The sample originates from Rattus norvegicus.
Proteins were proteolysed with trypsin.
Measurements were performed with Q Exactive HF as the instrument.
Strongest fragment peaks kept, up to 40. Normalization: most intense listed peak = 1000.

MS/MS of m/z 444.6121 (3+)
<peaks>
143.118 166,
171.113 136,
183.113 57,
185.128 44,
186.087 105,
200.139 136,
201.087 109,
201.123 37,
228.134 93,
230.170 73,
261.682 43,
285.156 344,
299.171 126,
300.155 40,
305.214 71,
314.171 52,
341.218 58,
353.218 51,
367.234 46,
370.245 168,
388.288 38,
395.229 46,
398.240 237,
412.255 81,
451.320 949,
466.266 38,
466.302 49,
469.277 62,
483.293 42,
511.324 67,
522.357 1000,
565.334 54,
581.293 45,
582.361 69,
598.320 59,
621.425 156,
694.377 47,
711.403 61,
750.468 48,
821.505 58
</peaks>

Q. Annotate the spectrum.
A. 451.32 y1 +K[TMTpro], 522.36 y2 +A, 261.68 y2^2+, 621.43 y3 +V, 750.47 y4 +E, 821.51 y5 +A, 171.11 b2 +VA, 285.16 b3 +N, 398.24 b4 +I, 511.32 b5 +I, 582.36 b6 +A, 711.40 b7 +E, 565.33 b6-NH3, 694.38 b7-NH3, 143.12 a2, 370.25 a4, 185.13 IA internal, 186.09 AN internal, 200.14 NI-CO internal, 201.09 AE internal, 228.13 NI internal, 299.17 ANI internal, 300.16 AEV internal, 314.17 IAE internal, 341.22 NII internal, 412.26 ANII internal, 305.21 tag ion

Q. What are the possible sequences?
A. VANIIAEVAK[TMTpro]
Conf.: 99%

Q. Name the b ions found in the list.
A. b2, b3, b4, b5, b6 and b7.